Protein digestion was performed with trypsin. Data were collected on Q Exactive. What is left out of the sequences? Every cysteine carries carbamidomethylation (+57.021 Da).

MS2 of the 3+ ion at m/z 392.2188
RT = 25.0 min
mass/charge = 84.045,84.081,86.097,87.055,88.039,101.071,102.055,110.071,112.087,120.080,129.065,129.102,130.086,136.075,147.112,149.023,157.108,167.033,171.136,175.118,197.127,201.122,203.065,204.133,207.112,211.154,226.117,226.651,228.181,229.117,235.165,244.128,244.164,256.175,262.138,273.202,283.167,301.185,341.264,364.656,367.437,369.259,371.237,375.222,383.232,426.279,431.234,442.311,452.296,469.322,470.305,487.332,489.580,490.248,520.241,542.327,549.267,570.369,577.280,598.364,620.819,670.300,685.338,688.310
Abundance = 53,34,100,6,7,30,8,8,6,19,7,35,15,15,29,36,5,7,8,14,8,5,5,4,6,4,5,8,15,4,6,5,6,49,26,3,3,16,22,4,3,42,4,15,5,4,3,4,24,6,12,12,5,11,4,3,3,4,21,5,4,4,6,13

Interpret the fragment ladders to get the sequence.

Precursor record: m/z 392.2188 | charge 3+ | neutral mass 1173.635 Da.

y ions, from the C-terminus, starting at water plus a proton (19.018):
y1 147.112: +128.094 = K
y2 262.138: +115.026 = D
y3 375.222: +113.084 = L/I
y4 490.248: +115.026 = D
y5 577.280: +87.032 = S
Subtract the last y ion from the whole peptide (MH+): 597.36 = residues not identified by this step

With a proton (1.007) as the starting point, the b ladder from the N-terminus reads:
b2 256.175: +255.168 = possibly R + V
b3 369.259: +113.084 = L/I
b4 470.305: +101.046 = T
b5 598.364: +128.059 = Q

What the steps support is [255.168 Da]LTQSDLDK; they leave the rest open. L stands for leucine or isoleucine, which have the same mass.

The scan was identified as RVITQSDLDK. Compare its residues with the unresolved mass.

- RV: calculated 255.170, observed 255.168
Its calculated mass is 1173.635 Da, and the precursor gives 1173.635.

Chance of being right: 99%
Assignments: [(86.097, "Imm-L/I"), (84.045, "Imm-Q-NH3"), (256.175, "b(2)"), (369.259, "b(3)"), (129.102, "y(1)-H2O"), (84.081, "Imm-K-NH3"), (101.071, "Imm-Q"), (147.112, "y(1)"), (262.138, "y(2)"), (452.296, "b(4)-H2O"), (341.264, "a(3)"), (577.280, "y(5)"), (120.080, "b(2)-NH3(2+)"), (228.181, "a(2)"), (130.086, "y(1)-NH3"), (375.222, "y(3)"), (688.310, "y(6)-NH3"), (470.305, "b(4)"), (490.248, "y(4)"), (226.651, "b(4)-H2O(2+)"), (88.039, "Imm-D"), (112.087, "Imm-R-NH3"), (203.065, "int. SD"), (244.128, "y(2)-H2O"), (598.364, "b(5)"), (201.122, "int. DL-CO"), (442.311, "a(4)"), (570.369, "a(5)"), (229.117, "int. DL")]